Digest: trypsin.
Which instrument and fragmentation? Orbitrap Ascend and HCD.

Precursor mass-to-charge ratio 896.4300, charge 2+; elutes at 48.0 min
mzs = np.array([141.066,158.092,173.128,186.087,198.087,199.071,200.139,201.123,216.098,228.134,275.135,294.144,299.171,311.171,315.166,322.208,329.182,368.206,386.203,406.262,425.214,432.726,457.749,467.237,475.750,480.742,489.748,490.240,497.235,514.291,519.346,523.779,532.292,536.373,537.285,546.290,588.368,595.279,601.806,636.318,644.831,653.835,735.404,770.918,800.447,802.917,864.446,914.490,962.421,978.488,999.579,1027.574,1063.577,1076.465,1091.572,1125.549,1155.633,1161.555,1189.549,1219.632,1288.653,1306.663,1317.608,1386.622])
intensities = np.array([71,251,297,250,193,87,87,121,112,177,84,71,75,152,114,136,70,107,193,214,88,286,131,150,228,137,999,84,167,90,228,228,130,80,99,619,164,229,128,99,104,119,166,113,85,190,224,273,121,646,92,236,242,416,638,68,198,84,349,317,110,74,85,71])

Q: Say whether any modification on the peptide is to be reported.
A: Yes, the peptide has a TMTpro tag on the N-terminus, phosphorylation on S3 and oxidation on M4.

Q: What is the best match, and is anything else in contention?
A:
  [TMTpro]-TLS[Phospho]M[Oxidation]ENIQSLNAA (99%)

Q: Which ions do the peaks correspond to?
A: 275.135 -> y3+, 299.171 -> internal LNA, 311.171 -> internal IQS-H2O, 315.166 -> internal SLN, 329.182 -> internal IQS, 386.203 -> internal SLNA, 406.262 -> b1+, 519.346 -> b2+, 588.368 -> b3-H3PO4+, 735.404 -> b4-H3PO4+, 864.446 -> b5-H3PO4+, 962.421 -> b5+, 978.488 -> b6-H3PO4+, 1076.465 -> b6+, 1091.572 -> b7-H3PO4+, 1125.549 -> b7-CH4SO+, 1161.555 -> a7+, 1189.549 -> b7+, 1219.632 -> b8-H3PO4+, 1306.663 -> b9-H3PO4+, 1317.608 -> b8+

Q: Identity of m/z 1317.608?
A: For m/z 1317.608, the assignment is b8+: the first 8 residues (TLSMENIQ), charge 1+.